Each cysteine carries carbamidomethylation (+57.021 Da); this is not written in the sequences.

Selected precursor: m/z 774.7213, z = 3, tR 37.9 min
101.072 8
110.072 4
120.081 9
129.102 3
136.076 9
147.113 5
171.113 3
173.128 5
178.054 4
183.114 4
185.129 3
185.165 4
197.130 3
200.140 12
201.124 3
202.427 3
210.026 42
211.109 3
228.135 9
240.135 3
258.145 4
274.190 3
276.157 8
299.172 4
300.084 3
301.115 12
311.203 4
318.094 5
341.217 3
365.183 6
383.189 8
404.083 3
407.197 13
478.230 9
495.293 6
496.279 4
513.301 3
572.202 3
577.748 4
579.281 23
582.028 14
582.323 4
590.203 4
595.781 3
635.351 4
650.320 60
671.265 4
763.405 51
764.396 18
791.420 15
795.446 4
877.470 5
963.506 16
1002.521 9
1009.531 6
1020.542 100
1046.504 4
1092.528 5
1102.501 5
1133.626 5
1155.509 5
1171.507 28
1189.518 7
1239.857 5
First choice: QVATLSANSDDSIGSLIATAMEK (confidence 99%)
Molecular formula: C96H164N26O38S
Precursor mass error: +0.0 ppm
Explained intensity: 59%
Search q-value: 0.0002
Protein: Chaperonin GroL, putative (ACA1_128510, L8GUV2)
Location: 174-196
Organism: Acanthamoeba castellanii
Stretches of unproven order: Q1-V2, T4-L5, S6-D11, G14-L16
Assigned peaks:
101.072 8 a1
110.072 4 unassigned
120.081 9 unassigned
129.102 3 y1-H2O
136.076 9 unassigned
147.113 5 y1
171.113 3 int. VA
173.128 5 int. LS-CO
178.054 4 unassigned
183.114 4 int. LS-H2O
185.129 3 int. IA
185.165 4 unassigned
197.130 3 unassigned
200.140 12 a2
201.124 3 int. LS
202.427 3 unassigned
210.026 42 unassigned
211.109 3 b2-NH3
228.135 9 b2
240.135 3 unassigned
258.145 4 y2-H2O
274.190 3 unassigned
276.157 8 y2
299.172 4 b3
300.084 3 int. SDD-H2O
301.115 12 unassigned
311.203 4 unassigned
318.094 5 int. SDD
341.217 3 unassigned
365.183 6 unassigned
383.189 8 b4-NH3
404.083 3 unassigned
407.197 13 y3
478.230 9 y4
495.293 6 b5-H2O
496.279 4 b5-NH3
513.301 3 b5
572.202 3 unassigned
577.748 4 unassigned
579.281 23 y5
582.028 14 unassigned
582.323 4 b6-H2O
590.203 4 unassigned
595.781 3 unassigned
635.351 4 unassigned
650.320 60 y6
671.265 4 unassigned
763.405 51 y7
764.396 18 unassigned
791.420 15 unassigned
795.446 4 unassigned
877.470 5 unassigned
963.506 16 unassigned
1002.521 9 y10-H2O
1009.531 6 unassigned
1020.542 100 y10
1046.504 4 unassigned
1092.528 5 unassigned
1102.501 5 b11
1133.626 5 y11
1155.509 5 unassigned
1171.507 28 unassigned
1189.518 7 unassigned
1239.857 5 unassigned

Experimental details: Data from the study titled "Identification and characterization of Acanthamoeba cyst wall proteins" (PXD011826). Species sampled: Acanthamoeba castellanii str. Neff. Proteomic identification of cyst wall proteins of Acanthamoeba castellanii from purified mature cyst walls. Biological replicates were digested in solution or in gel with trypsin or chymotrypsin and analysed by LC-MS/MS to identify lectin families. Recorded for this sample: strain: Neff; material: purified mature cyst walls. Proteolysis was carried out with trypsin.